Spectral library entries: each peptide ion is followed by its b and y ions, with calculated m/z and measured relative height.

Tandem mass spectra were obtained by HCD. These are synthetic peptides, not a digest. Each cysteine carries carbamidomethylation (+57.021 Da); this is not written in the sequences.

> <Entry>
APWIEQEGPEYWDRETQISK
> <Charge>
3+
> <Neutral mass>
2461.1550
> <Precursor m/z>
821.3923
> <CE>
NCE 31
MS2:
ion at 147.113, 190 = y1
ion at 169.097, 529 = b2
ion at 234.145, 689 = y2
ion at 347.229, 230 = y3
ion at 355.176, 999 = b3
ion at 431.243, 70 = y7++
ion at 468.261, 240 = b4
ion at 475.287, 70 = y4
ion at 488.757, 10 = y8++
ion at 576.335, 80 = y5
ion at 581.796, 30 = y9++
ion at 597.303, 110 = b5
ion at 663.328, 110 = y10++
ion at 705.378, 20 = y6
ion at 725.362, 50 = b6
ion at 776.376, 160 = y12++
ion at 804.886, 619 = y13++
ion at 854.404, 60 = b7
ion at 861.479, 120 = y7
ion at 869.408, 310 = y14++
ion at 911.426, 50 = b8
ion at 933.437, 290 = y15++
ion at 976.506, 60 = y8
ion at 994.445, 20 = b16++
ion at 997.958, 789 = y16++
ion at 1054.500, 599 = y17++
ion at 1058.474, 30 = b17++
ion at 1137.521, 20 = b10
ion at 1147.540, 340 = y18++
ion at 1162.585, 110 = y9
ion at 1196.066, 20 = y19++
ion at 1325.648, 60 = y10
ion at 1551.744, 40 = y12
ion at 1608.765, 50 = y13
ion at 1737.808, 20 = y14

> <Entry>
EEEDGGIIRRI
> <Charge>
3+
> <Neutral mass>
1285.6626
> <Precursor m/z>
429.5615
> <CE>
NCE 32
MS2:
ion at 132.102, 20 = y1
ion at 222.656, 10 = y3++
ion at 259.092, 20 = b2
ion at 279.198, 50 = y4++
ion at 288.203, 50 = y2
ion at 335.740, 40 = y5++
ion at 364.250, 60 = y6++
ion at 392.761, 999 = y7++
ion at 450.275, 649 = y8++
ion at 514.796, 679 = y9++
ion at 579.317, 120 = y10++

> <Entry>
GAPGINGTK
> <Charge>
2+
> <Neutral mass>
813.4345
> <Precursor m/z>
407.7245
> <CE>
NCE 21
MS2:
ion at 129.066, 30 = b2
ion at 343.695, 999 = y7++
ion at 589.330, 30 = y6
ion at 686.383, 90 = y7

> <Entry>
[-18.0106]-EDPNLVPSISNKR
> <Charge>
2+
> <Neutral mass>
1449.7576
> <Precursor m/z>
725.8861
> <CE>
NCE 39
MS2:
ion at 175.119, 110 = y1
ion at 303.214, 30 = y2
ion at 324.119, 50 = b3
ion at 401.233, 40 = y7++
ion at 417.257, 10 = y3
ion at 438.162, 470 = b4
ion at 504.289, 40 = y4
ion at 551.246, 230 = b5
ion at 617.373, 20 = y5
ion at 704.405, 50 = y6
ion at 801.458, 999 = y7
ion at 900.526, 140 = y8
ion at 1013.610, 30 = y9